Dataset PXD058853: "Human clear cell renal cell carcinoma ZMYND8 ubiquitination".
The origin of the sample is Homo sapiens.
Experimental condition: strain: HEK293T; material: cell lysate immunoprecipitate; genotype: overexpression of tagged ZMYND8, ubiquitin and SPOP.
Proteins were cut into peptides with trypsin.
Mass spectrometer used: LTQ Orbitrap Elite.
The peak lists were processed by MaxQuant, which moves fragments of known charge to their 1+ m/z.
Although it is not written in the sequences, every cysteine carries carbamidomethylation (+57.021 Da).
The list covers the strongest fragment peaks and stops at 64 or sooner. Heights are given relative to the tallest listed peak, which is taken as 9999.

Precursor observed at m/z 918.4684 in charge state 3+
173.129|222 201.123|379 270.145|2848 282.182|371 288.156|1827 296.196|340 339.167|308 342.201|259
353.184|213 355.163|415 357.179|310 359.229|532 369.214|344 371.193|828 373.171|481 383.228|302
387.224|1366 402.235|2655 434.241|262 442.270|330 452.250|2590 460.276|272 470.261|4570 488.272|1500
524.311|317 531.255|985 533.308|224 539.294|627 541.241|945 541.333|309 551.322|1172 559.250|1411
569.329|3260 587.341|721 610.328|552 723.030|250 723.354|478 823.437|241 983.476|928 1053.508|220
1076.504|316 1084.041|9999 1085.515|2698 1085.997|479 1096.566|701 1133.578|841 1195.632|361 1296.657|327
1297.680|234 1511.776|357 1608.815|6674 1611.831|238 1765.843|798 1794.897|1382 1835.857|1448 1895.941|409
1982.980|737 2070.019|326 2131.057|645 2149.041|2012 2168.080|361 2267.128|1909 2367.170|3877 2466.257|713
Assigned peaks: 1084.04 is y20^2, 1608.82 is y15, 470.26 is b5-H2O, 2367.17 is y22, 569.33 is b6-H2O, 270.15 is y5^2, 402.24 is y4, 2149.04 is y20-H2O, 288.16 is b3, 488.27 is b5, 559.25 is int. PSSTW, 1794.90 is y16, 387.22 is b4, 983.48 is y9, 1133.58 is y21^2, 371.19 is int. VPSS, 1982.98 is y18, 587.34 is b6, 2466.26 is y23, 1096.57 is y10, 539.29 is y5, 610.33 is y6, 359.23 is a4, 373.17 is int. PSST, 1895.94 is y17, 201.12 is int. SL, 1195.63 is y11, 1511.78 is y14, 369.21 is b4-H2O, 442.27 is int. QTVI, 1296.66 is y12, 2070.02 is y19, 460.28 is a5, 823.44 is y8, 173.13 is int. SL-CO
Candidate sequences:
1. SSLVTVPSSTWPSQTVICNVAHPASK | 99%
Chemical formula: C120H193N33O39S; Error: -0.7 ppm; Bonds covered: 18 of 25; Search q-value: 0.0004; Precursor neutral mass: 2752.383 Da; Peptide ends: one end was not made by the enzyme; Order taken from the database: S1-L3, S13-Q14, N19-V20, P23-K26